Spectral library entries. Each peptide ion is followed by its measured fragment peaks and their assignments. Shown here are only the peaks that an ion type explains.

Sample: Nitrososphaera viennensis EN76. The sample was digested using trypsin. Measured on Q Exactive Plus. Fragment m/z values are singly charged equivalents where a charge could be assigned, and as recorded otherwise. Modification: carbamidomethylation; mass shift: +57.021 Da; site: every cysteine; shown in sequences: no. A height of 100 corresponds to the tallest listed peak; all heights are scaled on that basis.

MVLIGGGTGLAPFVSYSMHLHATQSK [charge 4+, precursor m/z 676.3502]
	1732.846   100 = y_15
	1488.726   49 = y_13
	1389.657   47 = y_12
	203.121   47 = a_2
	344.199   45 = b_3
	231.116   41 = b_2
	217.134   35 = int PF-28
	245.128   35 = int PF
	671.346   27 = y_6
	1635.796   25 = y_14
	786.418   17 = b_9
	768.404   17 = b_9-18
	1139.563   16 = y_10
	1803.887   14 = y_16
	534.288   11 = y_5
	199.180   11 = int LI-28
	921.482   10 = y_8
	784.433   10 = y_7
	463.252   10 = y_4
	234.145   7 = y_2
	415.232   5 = int APFV
	881.498   4 = b_10-18
	431.229   4 = int PFVS
	1052.528   4 = y_9
	899.497   3 = b_10
	362.204   3 = y_3
	1470.713   3 = y_13-18
	316.165   2 = int APF
	651.814   2 = y_11^2
	227.175   2 = int LI
	273.119   2 = int GGGT
	457.282   2 = b_4
	429.290   2 = a_4
	242.149   2 = int GLA
	1302.623   2 = y_11
	461.245   2 = y_8^2
	272.161   2 = int TGL
	213.161   2 = int VL
	628.344   1 = b_7
Estimated confidence: secure

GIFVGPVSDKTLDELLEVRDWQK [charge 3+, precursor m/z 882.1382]
	2228.161   100 = y_19
	318.182   71 = b_3
	2327.222   24 = y_20
	219.149   17 = int FV-28
	1975.015   16 = y_16
	1086.075   16 = y_18^2
	960.493   11 = y_7
	461.250   10 = y_3
	446.276   9 = a_5
	1315.697   8 = y_10
	1073.578   8 = y_8
	831.449   7 = y_6
	2184.142   5 = b_20
	247.144   4 = int FV
	417.253   4 = b_4
	474.272   3 = b_5
	2474.271   3 = y_21
	389.256   3 = a_4
	1106.080   3 = y_19-17^2
	1430.741   3 = y_11
	304.165   2 = int FVG
	732.376   2 = y_5
	814.410   2 = y_6-17
	527.284   2 = int PVSDK
	1644.869   2 = y_13
	943.467   1 = y_7-17
	1077.062   1 = y_18-18^2
	658.358   1 = y_10^2
	257.162   1 = y_2-18
Estimated confidence: secure